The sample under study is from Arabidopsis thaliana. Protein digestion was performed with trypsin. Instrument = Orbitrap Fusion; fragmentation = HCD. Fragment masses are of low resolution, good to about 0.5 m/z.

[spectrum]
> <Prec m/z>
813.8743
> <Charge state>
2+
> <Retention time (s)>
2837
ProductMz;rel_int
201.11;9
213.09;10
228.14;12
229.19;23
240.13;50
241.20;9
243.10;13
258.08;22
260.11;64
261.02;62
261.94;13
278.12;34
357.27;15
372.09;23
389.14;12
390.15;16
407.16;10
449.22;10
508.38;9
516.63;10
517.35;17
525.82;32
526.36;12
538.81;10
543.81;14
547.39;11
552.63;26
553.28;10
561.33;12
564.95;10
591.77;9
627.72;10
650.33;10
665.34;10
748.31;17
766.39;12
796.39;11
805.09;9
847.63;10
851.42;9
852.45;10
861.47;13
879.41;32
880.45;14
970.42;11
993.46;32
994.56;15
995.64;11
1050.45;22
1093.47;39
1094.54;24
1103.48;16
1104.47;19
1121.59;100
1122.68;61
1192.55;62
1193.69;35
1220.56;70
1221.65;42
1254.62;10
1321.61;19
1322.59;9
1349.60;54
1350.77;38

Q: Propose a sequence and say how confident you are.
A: {"EYRDTTLNGAVEQM": "99%"}

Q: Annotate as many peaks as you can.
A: 1121.59 is b10, 1220.56 is b11, 260.11 is y2-H2O, 1122.68 is b10 13C, 1349.60 is b12, 1221.65 is b11 13C, 1350.77 is b12 13C, 278.12 is y2, 525.82 is b9^2+, 993.46 is b8, 879.41 is b7, 1050.45 is b9, 1104.47 is b10-NH3, 1321.61 is a12, 748.31 is y7 or b6-H2O, 390.15 is y3-NH3, 1103.48 is b10-H2O, 994.56 is b8 13C, 880.45 is b7 13C, 861.47 is y8 or b7-H2O, 766.39 is b6, 389.14 is y3-H2O, 561.33 is b10^2+, 407.16 is y3, 449.22 is b3, 665.34 is b5, 805.09 is prec-H2O^2+, 851.42 is a7

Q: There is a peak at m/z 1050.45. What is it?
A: m/z 1050.45: b9, the first 9 residues (EYRDTTLNG), charge 1+.